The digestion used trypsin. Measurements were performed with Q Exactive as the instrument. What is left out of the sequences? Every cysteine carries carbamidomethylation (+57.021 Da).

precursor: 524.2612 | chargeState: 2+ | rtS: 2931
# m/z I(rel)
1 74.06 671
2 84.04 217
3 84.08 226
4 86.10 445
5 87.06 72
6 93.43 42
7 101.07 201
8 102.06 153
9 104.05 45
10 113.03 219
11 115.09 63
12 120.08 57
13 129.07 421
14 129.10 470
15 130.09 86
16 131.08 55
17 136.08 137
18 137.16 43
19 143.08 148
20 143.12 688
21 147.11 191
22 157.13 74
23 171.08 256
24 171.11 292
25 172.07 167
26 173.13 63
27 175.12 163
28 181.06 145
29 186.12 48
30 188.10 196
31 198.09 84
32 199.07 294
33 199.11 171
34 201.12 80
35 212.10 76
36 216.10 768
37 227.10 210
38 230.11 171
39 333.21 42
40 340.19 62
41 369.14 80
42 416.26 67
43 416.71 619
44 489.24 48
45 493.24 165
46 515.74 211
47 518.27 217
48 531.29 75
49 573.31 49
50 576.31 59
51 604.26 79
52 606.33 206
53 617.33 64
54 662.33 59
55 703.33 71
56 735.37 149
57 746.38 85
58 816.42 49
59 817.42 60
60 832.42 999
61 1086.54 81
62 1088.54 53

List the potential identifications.
TNPEICSVK
Match confidence: confident

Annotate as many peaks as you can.
74.06	a1
84.04	immonium E-H2O
84.08	immonium K-NH3
86.10	immonium L/I
87.06	immonium N
102.06	immonium E
129.10	y1-H2O
130.09	y1-NH3
147.11	y1
188.10	a2
198.09	b2-H2O
199.07	b2-NH3
199.11	internal PE-CO
212.10	internal NP
216.10	b2
227.10	internal PE
333.21	y3
340.19	internal PEI
416.71	y7^2+
493.24	y4
515.74	parent-NH3^2+
606.33	y5
735.37	y6
832.42	y7

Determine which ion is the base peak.
The peak at m/z 832.42 is y7: the last 7 residues (PEICSVK), charge 1+.

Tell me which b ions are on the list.
b2.